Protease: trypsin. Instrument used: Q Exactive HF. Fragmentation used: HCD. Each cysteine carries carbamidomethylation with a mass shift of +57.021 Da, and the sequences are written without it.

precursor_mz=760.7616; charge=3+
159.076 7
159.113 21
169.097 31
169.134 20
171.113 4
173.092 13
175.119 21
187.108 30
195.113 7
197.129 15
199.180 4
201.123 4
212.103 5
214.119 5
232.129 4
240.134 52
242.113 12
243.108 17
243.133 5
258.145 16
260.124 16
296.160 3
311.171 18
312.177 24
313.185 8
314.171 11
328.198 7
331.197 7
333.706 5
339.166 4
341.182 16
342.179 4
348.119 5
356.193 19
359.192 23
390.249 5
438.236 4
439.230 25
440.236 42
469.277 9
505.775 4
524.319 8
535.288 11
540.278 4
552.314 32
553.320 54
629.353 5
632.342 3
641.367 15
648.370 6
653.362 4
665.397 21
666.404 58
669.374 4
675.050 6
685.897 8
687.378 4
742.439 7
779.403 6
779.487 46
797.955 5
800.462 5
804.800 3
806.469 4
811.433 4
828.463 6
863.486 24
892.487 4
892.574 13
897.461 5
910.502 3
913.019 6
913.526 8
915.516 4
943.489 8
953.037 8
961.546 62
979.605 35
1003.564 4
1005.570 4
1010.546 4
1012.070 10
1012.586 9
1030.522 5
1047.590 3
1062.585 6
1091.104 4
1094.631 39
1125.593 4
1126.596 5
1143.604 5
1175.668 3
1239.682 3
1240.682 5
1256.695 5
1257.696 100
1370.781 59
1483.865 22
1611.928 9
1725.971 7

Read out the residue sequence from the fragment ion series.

For precursor m/z 760.7616 and charge 3+: neutral mass 2279.263 Da.

y-ion ladder, read starting at the C-terminus, from H2O plus a proton (19.018):
y1 175.119: +156.101 = R
y2 312.177: +137.058 = H
y3 440.236: +128.059 = Q
y4 553.320: +113.084 = L/I
y5 666.404: +113.084 = L/I
y6 779.487: +113.083 = L/I
y7 892.574: +113.087 = L/I
y8 979.605: +87.031 = S
y9 1094.631: +115.026 = D
y10 1257.696: +163.065 = Y
y11 1370.781: +113.085 = L/I
y12 1483.865: +113.084 = L/I
y13 1611.928: +128.063 = Q
y14 1725.971: +114.043 = N
From the last y ion to the intact peptide (MH+): 554.30 = a gap (residues unknown)

Stepping through the b ions from the N-terminus, beginning from a proton (1.007):
b2 187.108: +186.101 = a gap consistent with S + V
b3 258.145: +71.037 = A
b4 359.192: +101.047 = T
b? 910.502: +551.310 = a gap (residues unknown)

b 359.192 plus y 1725.971 differs from the neutral mass plus two protons by 196.11 = a gap consistent with P + V

Sequence with mass gaps: (186.101 Da)AT(196.11 Da)NQLLYDSLLLLQHR. Leu and Ile weigh the same, so both are written L.

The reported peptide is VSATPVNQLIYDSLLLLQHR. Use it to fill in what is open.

VS weighs 186.100, for the gap of 186.101.
PV weighs 196.121, for the gap of 196.11.
The peptide's calculated mass is 2279.264 Da.

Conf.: 0.99
Peak annotations: 175.119: y1, 312.177: y2, 440.236: y3, 553.320: y4, 666.404: y5, 333.706: y5++, 779.487: y6, 390.249: y6++, 892.574: y7, 979.605: y8, 1094.631: y9, 1257.696: y10, 629.353: y10++, 1370.781: y11, 685.897: y11++, 1483.865: y12, 742.439: y12++, 1611.928: y13, 806.469: y13++, 1725.971: y14, 863.486: y14++, 913.019: y15++, 961.546: y16++, 1012.070: y17++, 675.050: y17+++, 1047.590: y18++, 1091.104: y19++, 187.108: b2, 258.145: b3, 359.192: b4, 910.502: b9, 1239.682: y10-H2O, 797.955: y13-NH3++, 953.037: y16-NH3++, 1003.564: y17-NH3++, 169.097: b2-H2O, 240.134: b3-H2O, 341.182: b4-H2O, 438.236: b5-H2O, 779.403: b8-H2O, 892.487: b9-H2O, 1005.570: b10-H2O, 159.113: a2, 331.197: a4, 159.076: int(SA), 169.134: int(PV-CO), 173.092: int(AT), 197.129: int(PV), 201.123: int(SL), 214.119: int(VN), 242.113: int(SAT-H2O), 243.108: int(NQ), 260.124: int(SAT), 311.171: int(PVN), 342.179: int(VNQ), 356.193: int(NQL), 439.230: int(PVNQ), 469.277: int(NQLI), 552.314: int(PVNQL), 665.397: int(PVNQLI), 913.526: y15++ iso1, 1240.682: y10-H2O iso1